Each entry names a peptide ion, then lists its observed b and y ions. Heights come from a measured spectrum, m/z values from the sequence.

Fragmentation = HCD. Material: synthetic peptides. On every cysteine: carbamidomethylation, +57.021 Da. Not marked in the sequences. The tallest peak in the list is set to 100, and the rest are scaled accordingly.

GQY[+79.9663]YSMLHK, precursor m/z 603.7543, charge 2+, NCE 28
147.1128|25 <y1>
186.0873|54 <b2>
284.1717|36 <y2>
397.2558|15 <y3>
429.1170|45 <b3>
511.2143|13 <y7^2>
528.2963|13 <y4>
530.7015|2 <b8^2>
575.2436|7 <y8^2>
592.1803|4 <b4>
615.3283|40 <y5>
778.3916|53 <y6>
923.3369|4 <b7>
1021.4213|100 <y7>
1060.3958|6 <b8>

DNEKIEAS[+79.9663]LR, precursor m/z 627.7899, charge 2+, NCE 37
175.1190|48 <y1>
230.0771|100 <b2>
288.2030|42 <y2>
359.1198|35 <b3>
448.7337|1 <y7^2>
487.2147|7 <b4>
600.2988|27 <b5>
655.2811|2 <y5>
729.3414|7 <b6>
768.3652|7 <y6>
896.4601|2 <y7>

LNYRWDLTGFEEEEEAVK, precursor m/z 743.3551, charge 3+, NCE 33
147.1128|32 <y1>
228.1343|20 <b2>
246.1812|20 <y2>
317.2183|30 <y3>
424.7061|10 <b6^2>
446.2609|23 <y4>
531.7720|2 <b8^2>
547.2987|13 <b4>
560.2827|9 <b9^2>
575.3035|31 <y5>
704.3461|46 <y6>
733.3780|2 <b5>
833.3887|71 <y7>
848.4050|100 <b6>
919.4338|2 <y15^2>
961.4890|49 <b7>
962.4313|82 <y8>
991.9420|3 <b16^2>
1000.9655|8 <y16^2>
1057.9869|6 <y17^2>
1062.5367|23 <b8>
1109.4998|16 <y9>
1119.5582|56 <b9>
1166.5211|34 <y10>
1266.6266|12 <b10>
1395.6692|2 <b11>

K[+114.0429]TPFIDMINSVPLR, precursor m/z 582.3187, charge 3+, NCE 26
175.1190|2 <y1>
193.1315|3 <y3^2>
343.2032|4 <y6^2>
344.1928|10 <b2>
351.2027|1 <b5^2>
385.2558|47 <y3>
399.7452|4 <y7^2>
408.7162|8 <b6^2>
465.2655|1 <y8^2>
474.2364|8 <b7^2>
484.3242|15 <y4>
530.7784|5 <b8^2>
571.3562|33 <y5>
587.7999|2 <b9^2>
588.3140|8 <b4>
631.3159|5 <b10^2>
685.3992|100 <y6>
701.3981|13 <b5>
798.4832|13 <y7>
816.4250|44 <b6>
947.4655|60 <b7>
1044.5507|3 <y9>
1060.5496|8 <b8>

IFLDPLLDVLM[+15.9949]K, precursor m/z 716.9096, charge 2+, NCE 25
147.1128|5 <y1>
261.1598|100 <b2>
294.1482|5 <y2>
374.2438|17 <b3>
407.2323|8 <y3>
472.7779|29 <y8^2>
489.2708|39 <b4>
506.3007|9 <y4>
530.2914|6 <y9^2>
586.3235|2 <b5>
586.8334|10 <y10^2>
621.3276|18 <y5>
660.3676|12 <y11^2>
699.4076|6 <b6>
734.4117|9 <y6>
812.4916|7 <b7>
847.4957|5 <y7>
927.5186|4 <b8>
944.5485|97 <y8>
1026.5870|3 <b9>
1059.5754|46 <y9>
1139.6710|2 <b10>
1172.6595|58 <y10>
1319.7279|4 <y11>

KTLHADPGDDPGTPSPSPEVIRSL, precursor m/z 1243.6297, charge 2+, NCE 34
110.0706|7 <imm(H)>
343.2340|1 <b3>
375.2350|4 <y3>
480.2929|26 <b4>
488.3191|3 <y4>
551.3300|20 <b5>
587.3875|5 <y5>
666.3569|100 <b6>
718.8908|1 <y14^2>
813.4828|7 <y7>
820.4312|1 <b8>
910.9549|2 <y18^2>
935.4581|13 <b9>
997.5677|8 <y9>
1050.4851|33 <b10>
1072.5164|6 <y21^2>
1129.0583|2 <y22^2>
1179.5823|1 <y23^2>
1181.6525|16 <y11>
1282.7002|1 <y12>
1305.6069|1 <b13>
1436.7744|37 <y14>
1551.8013|2 <y15>

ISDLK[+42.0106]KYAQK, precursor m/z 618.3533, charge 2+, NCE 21
147.1128|26 <y1>
201.1234|13 <b2>
275.1714|11 <y2>
316.1503|18 <b3>
346.2085|14 <y3>
429.2344|7 <b4>
460.7818|34 <y7^2>
509.2718|27 <y4>
518.2953|62 <y8^2>
545.3006|8 <b9^2>
561.8113|100 <y9^2>
599.3399|23 <b5>
637.3668|31 <y5>
727.4349|9 <b6>
807.4723|24 <y6>
890.4982|12 <b7>
920.5564|9 <y7>
961.5353|17 <b8>
1035.5834|18 <y8>
1089.5939|30 <b9>
1122.6154|7 <y9>

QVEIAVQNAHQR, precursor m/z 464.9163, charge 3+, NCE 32
175.1190|21 <y1>
220.6219|13 <y3^2>
228.1343|23 <b2>
256.1404|6 <y4^2>
303.1775|39 <y2>
313.1619|11 <y5^2>
357.1768|6 <b3>
377.1912|36 <y6^2>
426.7254|55 <y7^2>
440.2365|60 <y3>
462.2439|81 <y8^2>
470.2609|2 <b4>
511.2736|46 <y4>
518.7859|19 <y9^2>
541.2980|4 <b5>
583.3073|11 <y10^2>
625.3165|100 <y5>
632.8415|1 <y11^2>
640.3665|2 <b6>
753.3751|85 <y6>
852.4435|22 <y7>
923.4806|26 <y8>
1036.5647|2 <y9>

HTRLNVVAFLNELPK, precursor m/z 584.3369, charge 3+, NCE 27
147.1128|6 <y1>
239.1139|1 <b2>
244.1656|82 <y2>
311.6746|12 <b5^2>
357.2496|9 <y3>
361.2088|61 <b6^2>
410.7430|100 <b7^2>
430.7475|9 <y7^2>
446.2616|71 <b8^2>
466.2660|5 <y8^2>
486.2922|2 <y4>
515.8002|1 <y9^2>
519.7958|39 <b9^2>
576.3378|21 <b10^2>
600.3351|24 <y5>
622.3420|5 <b5>
633.3593|27 <b11^2>
697.8806|73 <b12^2>
713.4192|36 <y6>
721.4104|35 <b6>
754.4226|29 <b13^2>
756.9485|6 <y13^2>
807.4723|32 <y14^2>
820.4788|19 <b7>
860.4876|45 <y7>
891.5159|16 <b8>
931.5247|87 <y8>
1030.5931|13 <y9>
1038.5844|9 <b9>
1151.6683|5 <b10>

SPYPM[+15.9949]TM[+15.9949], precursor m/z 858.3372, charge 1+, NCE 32
166.0532|3 <y1>
185.0921|6 <b2>
267.1009|17 <y2>
348.1554|5 <b3>
445.2082|6 <b4>
511.1891|100 <y4>
592.2436|7 <b5>
674.2524|10 <y5>
693.2913|3 <b6>